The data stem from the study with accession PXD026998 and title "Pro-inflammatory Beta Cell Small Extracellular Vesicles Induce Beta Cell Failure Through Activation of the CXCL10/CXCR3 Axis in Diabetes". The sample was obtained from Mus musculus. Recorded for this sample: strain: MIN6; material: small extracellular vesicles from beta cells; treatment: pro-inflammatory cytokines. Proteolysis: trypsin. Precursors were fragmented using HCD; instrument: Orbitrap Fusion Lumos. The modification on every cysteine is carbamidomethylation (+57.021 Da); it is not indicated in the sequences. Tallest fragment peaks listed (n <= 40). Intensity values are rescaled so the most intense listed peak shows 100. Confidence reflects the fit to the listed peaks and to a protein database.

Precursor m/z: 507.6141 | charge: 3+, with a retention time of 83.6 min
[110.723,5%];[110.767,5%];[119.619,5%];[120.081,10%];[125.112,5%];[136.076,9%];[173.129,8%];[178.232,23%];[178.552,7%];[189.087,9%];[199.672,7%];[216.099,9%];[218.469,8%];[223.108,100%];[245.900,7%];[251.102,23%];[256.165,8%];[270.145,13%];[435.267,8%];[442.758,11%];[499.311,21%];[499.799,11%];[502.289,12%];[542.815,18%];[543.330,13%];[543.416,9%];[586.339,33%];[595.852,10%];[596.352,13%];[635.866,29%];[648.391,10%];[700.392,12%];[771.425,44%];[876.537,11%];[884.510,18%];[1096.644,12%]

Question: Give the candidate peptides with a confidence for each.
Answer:
- SYVSSLLAQHLFR - confident

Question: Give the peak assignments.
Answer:
- y3, 435.27
- y5, 700.39
- y6, 771.43
- y7, 884.51
- y7²⁺, 442.76
- y9²⁺, 542.82
- y11²⁺, 635.87
- b2, 251.10
- a2, 223.11
- F immonium, 120.08
- Y immonium, 136.08

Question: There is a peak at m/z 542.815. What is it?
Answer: The m/z 542.815 peak is y9²⁺, meaning the last 9 residues (SLLAQHLFR), charge 2+.